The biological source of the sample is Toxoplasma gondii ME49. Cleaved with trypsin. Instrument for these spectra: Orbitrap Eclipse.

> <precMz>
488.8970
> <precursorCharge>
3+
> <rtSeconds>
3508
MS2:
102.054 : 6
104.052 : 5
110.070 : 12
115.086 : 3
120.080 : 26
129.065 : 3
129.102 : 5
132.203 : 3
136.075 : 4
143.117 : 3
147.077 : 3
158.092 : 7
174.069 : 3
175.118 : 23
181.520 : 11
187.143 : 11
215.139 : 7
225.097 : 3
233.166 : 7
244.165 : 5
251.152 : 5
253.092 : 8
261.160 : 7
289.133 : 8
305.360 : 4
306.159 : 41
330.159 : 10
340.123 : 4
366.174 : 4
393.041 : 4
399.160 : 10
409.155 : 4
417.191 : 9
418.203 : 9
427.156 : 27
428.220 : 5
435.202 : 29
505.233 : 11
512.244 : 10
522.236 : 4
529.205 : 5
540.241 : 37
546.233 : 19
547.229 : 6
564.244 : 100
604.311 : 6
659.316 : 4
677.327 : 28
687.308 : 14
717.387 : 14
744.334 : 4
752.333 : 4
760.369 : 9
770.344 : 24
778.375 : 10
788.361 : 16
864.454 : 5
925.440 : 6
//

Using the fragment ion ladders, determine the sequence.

Taking the precursor at m/z 488.8970 with its charge of 3+, we get a neutral mass of 1463.669 Da.

We read the y series from the C-terminus, starting from water plus a proton (19.018):
y1 175.118: +156.100 = R
y2 306.159: +131.041 = M
y3 435.202: +129.043 = E
y4 564.244: +129.042 = E
y5 677.327: +113.083 = L/I
y6 778.375: +101.048 = T
y7 925.440: +147.065 = F
From the last y ion to the whole peptide (MH+): 539.24 = residues not identified by this step

b ladder as read from the N-terminus, with a proton (1.007) as the base:
b(n) 427.156: +426.149 = residues not identified by this step
b(n) 540.241: +113.085 = L/I
b(n) 687.308: +147.067 = F
b(n) 788.361: +101.053 = T

Reading, N- to C-terminus: [426.149 Da]LFTLEEMR (unresolved stretches are given as masses). I and L are not distinguished.

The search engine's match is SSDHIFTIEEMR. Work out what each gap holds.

SSDH accounts for the 426.149 gap (calc. 426.150).
The whole peptide comes to 1463.671 Da, against 1463.669 measured.

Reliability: confident
Peak annotations: 102.054 Imm-E; 104.052 Imm-M; 110.070 Imm-H; 120.080 Imm-F; 147.077 a2; 158.092 y1-NH3; 175.118 y1; 187.143 int(TI-CO); 215.139 int(TI); 225.097 int(DH-CO); 233.166 int(IF-CO); 251.152 int(HI); 253.092 int(DH); 261.160 int(IF); 289.133 y2-NH3; 306.159 y2; 330.159 y5-H2O++; 340.123 int(SDH); 366.174 int(DHI); 399.160 a4; 417.191 y3-H2O; 427.156 b4; 435.202 y3; 512.244 a5; 540.241 b5; 546.233 y4-H2O; 564.244 y4; 659.316 y5-H2O; 677.327 y5; 687.308 b6; 760.369 y6-H2O; 770.344 b7-H2O; 778.375 y6; 788.361 b7; 925.440 y7